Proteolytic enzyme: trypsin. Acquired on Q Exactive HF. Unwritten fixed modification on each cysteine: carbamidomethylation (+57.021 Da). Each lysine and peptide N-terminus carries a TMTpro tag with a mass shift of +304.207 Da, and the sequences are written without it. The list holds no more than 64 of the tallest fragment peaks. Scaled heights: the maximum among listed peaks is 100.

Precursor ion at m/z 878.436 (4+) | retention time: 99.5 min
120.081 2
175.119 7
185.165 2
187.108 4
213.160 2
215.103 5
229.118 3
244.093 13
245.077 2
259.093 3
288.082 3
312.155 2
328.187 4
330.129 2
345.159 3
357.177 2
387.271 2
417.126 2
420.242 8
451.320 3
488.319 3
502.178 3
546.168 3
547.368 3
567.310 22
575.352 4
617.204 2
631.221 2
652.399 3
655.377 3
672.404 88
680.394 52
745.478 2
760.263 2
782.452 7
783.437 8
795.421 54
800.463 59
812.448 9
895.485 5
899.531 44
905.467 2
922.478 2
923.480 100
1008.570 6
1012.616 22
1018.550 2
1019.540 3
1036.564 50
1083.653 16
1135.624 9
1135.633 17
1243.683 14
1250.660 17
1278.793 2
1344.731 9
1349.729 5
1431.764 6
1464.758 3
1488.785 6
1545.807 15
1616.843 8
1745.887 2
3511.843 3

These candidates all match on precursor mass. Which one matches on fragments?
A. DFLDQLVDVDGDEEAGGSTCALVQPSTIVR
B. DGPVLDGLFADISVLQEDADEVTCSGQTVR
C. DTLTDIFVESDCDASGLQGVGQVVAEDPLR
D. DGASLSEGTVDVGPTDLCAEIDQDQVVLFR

A, namely DFLDQLVDVDGDEEAGGSTCALVQPSTIVR.

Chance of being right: 0.99
Matched peaks: 120.081 imm(F) | 175.119 y1 | 185.165 internal LV-28 | 187.108 internal VD-28 | 213.160 internal LV | 215.103 internal VD | 229.118 internal LD | 244.093 internal DQ | 245.077 internal DE | 259.093 internal EE | 288.082 internal DGD | 328.187 internal LVD | 330.129 internal DVD | 345.159 internal CAL | 357.177 internal LDQ | 387.271 y3 | 417.126 internal DGDE | 420.242 b1 | 488.319 y4 | 567.310 b2 | 575.352 y5 | 652.399 a3 | 655.377 y6-17 | 672.404 y6 | 680.394 b3 | 782.452 y7-18 | 783.437 y7-17 | 795.421 b4 | 800.463 y7 | 895.485 a5 | 899.531 y8 | 905.467 b5-18 | 923.480 b5 | 1008.570 a6 | 1012.616 y9 | 1018.550 b6-18 | 1019.540 b6-17 | 1036.564 b6 | 1083.653 y10 | 1135.633 b7 | 1243.683 y11 | 1250.660 b8 | 1344.731 y12 | 1349.729 b9 | 1431.764 y13 | 1464.758 b10 | 1488.785 y14 | 1545.807 y15 | 1616.843 y16 | 1745.887 y17